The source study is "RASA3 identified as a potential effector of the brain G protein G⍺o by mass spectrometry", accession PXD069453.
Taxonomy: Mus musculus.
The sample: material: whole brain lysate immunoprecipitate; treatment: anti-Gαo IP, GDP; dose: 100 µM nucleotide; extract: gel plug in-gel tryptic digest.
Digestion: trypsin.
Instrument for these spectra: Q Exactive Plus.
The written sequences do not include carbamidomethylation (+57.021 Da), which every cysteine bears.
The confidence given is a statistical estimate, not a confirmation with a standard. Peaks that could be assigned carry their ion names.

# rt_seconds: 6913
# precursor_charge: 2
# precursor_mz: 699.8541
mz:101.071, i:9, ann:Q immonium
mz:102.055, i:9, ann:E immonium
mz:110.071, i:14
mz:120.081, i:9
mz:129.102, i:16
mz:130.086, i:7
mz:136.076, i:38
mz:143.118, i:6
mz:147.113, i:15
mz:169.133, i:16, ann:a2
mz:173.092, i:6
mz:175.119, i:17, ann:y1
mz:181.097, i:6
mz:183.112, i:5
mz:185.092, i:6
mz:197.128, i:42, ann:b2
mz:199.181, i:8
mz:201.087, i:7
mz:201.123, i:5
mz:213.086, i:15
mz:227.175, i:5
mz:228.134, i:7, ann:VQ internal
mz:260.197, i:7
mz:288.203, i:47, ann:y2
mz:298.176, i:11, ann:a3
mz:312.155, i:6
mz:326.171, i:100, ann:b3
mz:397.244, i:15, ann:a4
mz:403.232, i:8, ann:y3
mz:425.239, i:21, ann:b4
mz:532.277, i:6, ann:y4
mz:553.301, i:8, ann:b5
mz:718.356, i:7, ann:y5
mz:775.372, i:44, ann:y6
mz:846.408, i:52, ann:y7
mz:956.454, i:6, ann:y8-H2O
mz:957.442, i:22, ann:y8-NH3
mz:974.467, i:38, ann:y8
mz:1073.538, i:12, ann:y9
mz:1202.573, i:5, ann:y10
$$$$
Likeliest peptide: (+26)-LGEVQAGWEDLR (confidence 85%); else other (confidence 15%)
Modifications: an acetaldehyde adduct on the N-terminus
Theoretical neutral mass: 1397.6939 Da
Matched intensity: 74%
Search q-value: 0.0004
From protein: Spectrin beta chain (Sptbn2, Q68FG2)
Order not fixed by the main ion series: L1-G2